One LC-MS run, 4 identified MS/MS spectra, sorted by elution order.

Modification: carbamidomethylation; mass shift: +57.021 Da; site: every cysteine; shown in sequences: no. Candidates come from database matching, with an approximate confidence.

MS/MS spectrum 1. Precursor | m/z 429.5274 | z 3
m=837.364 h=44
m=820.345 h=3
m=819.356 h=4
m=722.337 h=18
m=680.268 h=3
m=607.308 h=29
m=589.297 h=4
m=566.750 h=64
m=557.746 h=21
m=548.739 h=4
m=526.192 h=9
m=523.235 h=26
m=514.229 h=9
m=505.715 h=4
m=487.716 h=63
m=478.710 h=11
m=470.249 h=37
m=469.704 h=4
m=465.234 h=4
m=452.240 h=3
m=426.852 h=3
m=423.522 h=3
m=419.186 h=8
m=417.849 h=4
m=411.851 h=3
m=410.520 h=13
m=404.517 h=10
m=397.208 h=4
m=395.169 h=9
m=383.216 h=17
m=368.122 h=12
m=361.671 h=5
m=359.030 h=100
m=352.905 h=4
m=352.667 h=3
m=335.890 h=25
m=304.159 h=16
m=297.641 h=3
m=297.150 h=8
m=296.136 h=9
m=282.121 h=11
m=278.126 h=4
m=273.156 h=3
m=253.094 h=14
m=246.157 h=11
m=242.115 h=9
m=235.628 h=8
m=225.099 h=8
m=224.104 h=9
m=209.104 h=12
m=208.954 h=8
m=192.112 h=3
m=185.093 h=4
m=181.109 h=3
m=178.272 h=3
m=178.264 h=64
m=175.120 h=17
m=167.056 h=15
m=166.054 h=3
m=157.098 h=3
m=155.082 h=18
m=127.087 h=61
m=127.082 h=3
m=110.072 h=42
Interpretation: GPSAHDDHSHAR
Confidence: almost certain, 99%
Lower-ranked matches: none close
Labelled peaks:
m=837.364 h=44 [y7]
m=820.345 h=3 [y7-NH3]
m=819.356 h=4 [y7-H2O]
m=722.337 h=18 [y6]
m=680.268 h=3 [b7]
m=607.308 h=29 [y5]
m=589.297 h=4 [y5-H2O]
m=566.750 h=64 [y10^2]
m=557.746 h=21 [y10-H2O^2]
m=548.739 h=4 [?]
m=526.192 h=9 [?]
m=523.235 h=26 [y9^2]
m=514.229 h=9 [y9-H2O^2]
m=505.715 h=4 [?]
m=487.716 h=63 [y8^2]
m=478.710 h=11 [y8-H2O^2]
m=470.249 h=37 [y4]
m=469.704 h=4 [?]
m=465.234 h=4 [?]
m=452.240 h=3 [y4-H2O]
m=426.852 h=3 [?]
m=423.522 h=3 [precursor-H2O^3]
m=419.186 h=8 [y7^2]
m=417.849 h=4 [?]
m=411.851 h=3 [?]
m=410.520 h=13 [y11^3]
m=404.517 h=10 [?]
m=397.208 h=4 [?]
m=395.169 h=9 [?]
m=383.216 h=17 [y3]
m=368.122 h=12 [internal HDD]
m=361.671 h=5 [y6^2]
m=359.030 h=100 [?]
m=352.905 h=4 [?]
m=352.667 h=3 [y6-H2O^2]
m=335.890 h=25 [?]
m=304.159 h=16 [y5^2]
m=297.641 h=3 [?]
m=297.150 h=8 [?]
m=296.136 h=9 [internal SAH]
m=282.121 h=11 [?]
m=278.126 h=4 [internal SAH-H2O]
m=273.156 h=3 [?]
m=253.094 h=14 [internal HD]
m=246.157 h=11 [y2]
m=242.115 h=9 [b3]
m=235.628 h=8 [y4^2]
m=225.099 h=8 [internal HS]
m=224.104 h=9 [b3-H2O]
m=209.104 h=12 [internal AH]
m=208.954 h=8 [?]
m=192.112 h=3 [y3^2]
m=185.093 h=4 [internal PS]
m=181.109 h=3 [internal AH-CO]
m=178.272 h=3 [?]
m=178.264 h=64 [?]
m=175.120 h=17 [y1]
m=167.056 h=15 [?]
m=166.054 h=3 [?]
m=157.098 h=3 [internal PS-CO]
m=155.082 h=18 [b2]
m=127.087 h=61 [a2]
m=127.082 h=3 [?]
m=110.072 h=42 [imm(H)]

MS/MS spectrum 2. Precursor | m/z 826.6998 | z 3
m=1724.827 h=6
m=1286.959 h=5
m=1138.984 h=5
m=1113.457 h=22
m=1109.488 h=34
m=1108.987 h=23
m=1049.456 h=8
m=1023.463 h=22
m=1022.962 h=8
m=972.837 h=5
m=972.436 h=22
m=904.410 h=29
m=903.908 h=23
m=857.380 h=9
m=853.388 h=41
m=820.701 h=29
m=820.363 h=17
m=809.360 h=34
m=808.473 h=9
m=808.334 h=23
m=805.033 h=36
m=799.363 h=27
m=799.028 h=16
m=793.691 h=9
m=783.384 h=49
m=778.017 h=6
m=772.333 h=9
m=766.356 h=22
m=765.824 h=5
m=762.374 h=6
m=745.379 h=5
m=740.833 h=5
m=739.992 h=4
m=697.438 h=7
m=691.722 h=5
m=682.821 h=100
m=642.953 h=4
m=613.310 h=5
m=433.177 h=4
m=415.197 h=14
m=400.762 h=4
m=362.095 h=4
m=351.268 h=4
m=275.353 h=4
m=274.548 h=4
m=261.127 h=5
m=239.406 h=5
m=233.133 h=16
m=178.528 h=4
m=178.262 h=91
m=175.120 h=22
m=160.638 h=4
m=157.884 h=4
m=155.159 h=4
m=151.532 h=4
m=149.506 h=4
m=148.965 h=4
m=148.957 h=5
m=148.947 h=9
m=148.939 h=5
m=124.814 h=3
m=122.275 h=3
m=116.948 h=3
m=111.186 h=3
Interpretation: M(ox)LGDTHTPEDVRHDEDETAHR with an M+1 precursor
Confidence: highly likely, 90%
Lower-ranked matches: none close
Labelled peaks:
m=1724.827 h=6 [?]
m=1286.959 h=5 [?]
m=1138.984 h=5 [?]
m=1113.457 h=22 [b10]
m=1109.488 h=34 [y19^2 M+1]
m=1108.987 h=23 [y19^2]
m=1049.456 h=8 [b10-CH4SO]
m=1023.463 h=22 [y17^2 M+1]
m=1022.962 h=8 [y17^2]
m=972.837 h=5 [?]
m=972.436 h=22 [y16^2]
m=904.410 h=29 [y15^2 M+1]
m=903.908 h=23 [y15^2]
m=857.380 h=9 [y7]
m=853.388 h=41 [y14^2]
m=820.701 h=29 [precursor-H2O^3 M+1]
m=820.363 h=17 [precursor-H2O^3]
m=809.360 h=34 [?]
m=808.473 h=9 [?]
m=808.334 h=23 [?]
m=805.033 h=36 [precursor-CH4SO^3]
m=799.363 h=27 [?]
m=799.028 h=16 [?]
m=793.691 h=9 [?]
m=783.384 h=49 [?]
m=778.017 h=6 [?]
m=772.333 h=9 [b7]
m=766.356 h=22 [?]
m=765.824 h=5 [?]
m=762.374 h=6 [?]
m=745.379 h=5 [?]
m=740.833 h=5 [?]
m=739.992 h=4 [?]
m=697.438 h=7 [?]
m=691.722 h=5 [?]
m=682.821 h=100 [y11^2]
m=642.953 h=4 [?]
m=613.310 h=5 [y5]
m=433.177 h=4 [b4]
m=415.197 h=14 [?]
m=400.762 h=4 [?]
m=362.095 h=4 [?]
m=351.268 h=4 [?]
m=275.353 h=4 [?]
m=274.548 h=4 [?]
m=261.127 h=5 [b2]
m=239.406 h=5 [?]
m=233.133 h=16 [a2]
m=178.528 h=4 [?]
m=178.262 h=91 [?]
m=175.120 h=22 [y1]
m=160.638 h=4 [?]
m=157.884 h=4 [?]
m=155.159 h=4 [?]
m=151.532 h=4 [?]
m=149.506 h=4 [?]
m=148.965 h=4 [?]
m=148.957 h=5 [?]
m=148.947 h=9 [?]
m=148.939 h=5 [?]
m=124.814 h=3 [?]
m=122.275 h=3 [?]
m=116.948 h=3 [?]
m=111.186 h=3 [?]

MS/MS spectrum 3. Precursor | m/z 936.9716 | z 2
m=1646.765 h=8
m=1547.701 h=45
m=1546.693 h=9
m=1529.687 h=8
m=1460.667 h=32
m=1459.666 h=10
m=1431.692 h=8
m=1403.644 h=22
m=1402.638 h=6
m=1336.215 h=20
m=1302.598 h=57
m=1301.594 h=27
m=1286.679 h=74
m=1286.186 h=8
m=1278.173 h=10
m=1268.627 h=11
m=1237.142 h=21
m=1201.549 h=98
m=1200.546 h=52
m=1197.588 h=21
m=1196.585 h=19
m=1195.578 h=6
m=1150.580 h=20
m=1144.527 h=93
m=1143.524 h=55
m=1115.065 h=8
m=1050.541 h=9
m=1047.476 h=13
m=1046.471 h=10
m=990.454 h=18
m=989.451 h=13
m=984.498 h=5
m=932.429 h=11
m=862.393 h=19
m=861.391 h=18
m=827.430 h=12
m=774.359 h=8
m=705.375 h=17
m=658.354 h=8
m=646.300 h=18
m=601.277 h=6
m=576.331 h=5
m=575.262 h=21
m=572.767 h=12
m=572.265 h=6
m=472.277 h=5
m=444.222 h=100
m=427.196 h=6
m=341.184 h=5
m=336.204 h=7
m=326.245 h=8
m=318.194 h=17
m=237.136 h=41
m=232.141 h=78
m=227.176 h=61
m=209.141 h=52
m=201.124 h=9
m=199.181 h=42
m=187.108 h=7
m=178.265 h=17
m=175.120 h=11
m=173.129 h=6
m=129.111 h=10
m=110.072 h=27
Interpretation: LLVSGTTGPGGASQAMPDGR with an M+1 precursor
Confidence: almost certain, 99%
Lower-ranked matches: none close
Labelled peaks:
m=1646.765 h=8 [?]
m=1547.701 h=45 [y17 M+1]
m=1546.693 h=9 [y17]
m=1529.687 h=8 [?]
m=1460.667 h=32 [y16 M+1]
m=1459.666 h=10 [y16]
m=1431.692 h=8 [?]
m=1403.644 h=22 [y15 M+1]
m=1402.638 h=6 [y15]
m=1336.215 h=20 [?]
m=1302.598 h=57 [y14 M+1]
m=1301.594 h=27 [y14]
m=1286.679 h=74 [?]
m=1286.186 h=8 [?]
m=1278.173 h=10 [?]
m=1268.627 h=11 [?]
m=1237.142 h=21 [?]
m=1201.549 h=98 [y13 M+1]
m=1200.546 h=52 [y13]
m=1197.588 h=21 [?]
m=1196.585 h=19 [?]
m=1195.578 h=6 [?]
m=1150.580 h=20 [?]
m=1144.527 h=93 [y12 M+1]
m=1143.524 h=55 [y12]
m=1115.065 h=8 [?]
m=1050.541 h=9 [?]
m=1047.476 h=13 [y11 M+1]
m=1046.471 h=10 [y11]
m=990.454 h=18 [y10 M+1]
m=989.451 h=13 [y10]
m=984.498 h=5 [?]
m=932.429 h=11 [y9]
m=862.393 h=19 [y8 M+1]
m=861.391 h=18 [y8]
m=827.430 h=12 [?]
m=774.359 h=8 [y7]
m=705.375 h=17 [?]
m=658.354 h=8 [?]
m=646.300 h=18 [y6]
m=601.277 h=6 [?]
m=576.331 h=5 [?]
m=575.262 h=21 [y5]
m=572.767 h=12 [y12^2 M+1]
m=572.265 h=6 [y12^2]
m=472.277 h=5 [?]
m=444.222 h=100 [y4]
m=427.196 h=6 [y4-NH3]
m=341.184 h=5 [?]
m=336.204 h=7 [?]
m=326.245 h=8 [b3]
m=318.194 h=17 [?]
m=237.136 h=41 [?]
m=232.141 h=78 [y2]
m=227.176 h=61 [b2]
m=209.141 h=52 [?]
m=201.124 h=9 [?]
m=199.181 h=42 [a2]
m=187.108 h=7 [?]
m=178.265 h=17 [?]
m=175.120 h=11 [y1]
m=173.129 h=6 [?]
m=129.111 h=10 [?]
m=110.072 h=27 [?]

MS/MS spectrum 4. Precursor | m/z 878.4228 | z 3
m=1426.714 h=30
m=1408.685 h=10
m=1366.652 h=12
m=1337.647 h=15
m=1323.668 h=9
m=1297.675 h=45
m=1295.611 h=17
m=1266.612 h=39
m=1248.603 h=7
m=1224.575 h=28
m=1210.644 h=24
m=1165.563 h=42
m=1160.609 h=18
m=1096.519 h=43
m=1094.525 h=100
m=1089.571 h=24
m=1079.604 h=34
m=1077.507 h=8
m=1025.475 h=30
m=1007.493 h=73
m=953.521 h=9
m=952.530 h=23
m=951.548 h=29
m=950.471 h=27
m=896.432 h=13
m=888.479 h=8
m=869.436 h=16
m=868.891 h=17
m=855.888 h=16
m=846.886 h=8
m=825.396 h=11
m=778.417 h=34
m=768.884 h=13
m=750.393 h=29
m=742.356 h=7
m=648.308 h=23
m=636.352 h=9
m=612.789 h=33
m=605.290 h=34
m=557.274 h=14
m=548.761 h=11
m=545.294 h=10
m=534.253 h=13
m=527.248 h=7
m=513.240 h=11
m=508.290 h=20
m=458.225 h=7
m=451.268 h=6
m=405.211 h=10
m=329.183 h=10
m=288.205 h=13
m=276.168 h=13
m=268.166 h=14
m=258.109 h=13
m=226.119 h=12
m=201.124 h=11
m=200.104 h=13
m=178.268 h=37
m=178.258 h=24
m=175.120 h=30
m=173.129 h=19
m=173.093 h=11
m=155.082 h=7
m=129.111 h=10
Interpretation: ATILCHEAEAQAATASGAENQGYLR with an M+1 precursor
Confidence: almost certain, 99%
Lower-ranked matches: none close
Labelled peaks:
m=1426.714 h=30 [?]
m=1408.685 h=10 [y14]
m=1366.652 h=12 [b13]
m=1337.647 h=15 [y13]
m=1323.668 h=9 [?]
m=1297.675 h=45 [?]
m=1295.611 h=17 [b12]
m=1266.612 h=39 [y12]
m=1248.603 h=7 [y12-H2O]
m=1224.575 h=28 [b11]
m=1210.644 h=24 [?]
m=1165.563 h=42 [y11]
m=1160.609 h=18 [?]
m=1096.519 h=43 [b10]
m=1094.525 h=100 [y10]
m=1089.571 h=24 [?]
m=1079.604 h=34 [?]
m=1077.507 h=8 [y10-NH3]
m=1025.475 h=30 [b9]
m=1007.493 h=73 [y9]
m=953.521 h=9 [?]
m=952.530 h=23 [?]
m=951.548 h=29 [?]
m=950.471 h=27 [y8]
m=896.432 h=13 [b8]
m=888.479 h=8 [?]
m=869.436 h=16 [?]
m=868.891 h=17 [?]
m=855.888 h=16 [?]
m=846.886 h=8 [?]
m=825.396 h=11 [b7]
m=778.417 h=34 [?]
m=768.884 h=13 [y15^2]
m=750.393 h=29 [y6]
m=742.356 h=7 [?]
m=648.308 h=23 [b12^2]
m=636.352 h=9 [y5]
m=612.789 h=33 [b11^2]
m=605.290 h=34 [?]
m=557.274 h=14 [?]
m=548.761 h=11 [b10^2]
m=545.294 h=10 [?]
m=534.253 h=13 [?]
m=527.248 h=7 [?]
m=513.240 h=11 [b9^2]
m=508.290 h=20 [y4]
m=458.225 h=7 [?]
m=451.268 h=6 [y3]
m=405.211 h=10 [?]
m=329.183 h=10 [?]
m=288.205 h=13 [y2]
m=276.168 h=13 [?]
m=268.166 h=14 [b3-H2O]
m=258.109 h=13 [internal GAE]
m=226.119 h=12 [?]
m=201.124 h=11 [?]
m=200.104 h=13 [internal AQ]
m=178.268 h=37 [?]
m=178.258 h=24 [?]
m=175.120 h=30 [y1]
m=173.129 h=19 [?]
m=173.093 h=11 [b2]
m=155.082 h=7 [b2-H2O]
m=129.111 h=10 [?]

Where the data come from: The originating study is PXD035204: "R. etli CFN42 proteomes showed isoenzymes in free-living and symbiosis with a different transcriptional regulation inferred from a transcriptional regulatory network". This one is from Rhizobium etli CFN 42. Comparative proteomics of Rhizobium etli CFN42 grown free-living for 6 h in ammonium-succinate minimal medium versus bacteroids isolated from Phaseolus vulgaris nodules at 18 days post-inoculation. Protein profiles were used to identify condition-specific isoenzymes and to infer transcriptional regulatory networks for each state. The protein sample was treated with trypsin for digestion. The instrument was LTQ, and the fragmentation method was HCD.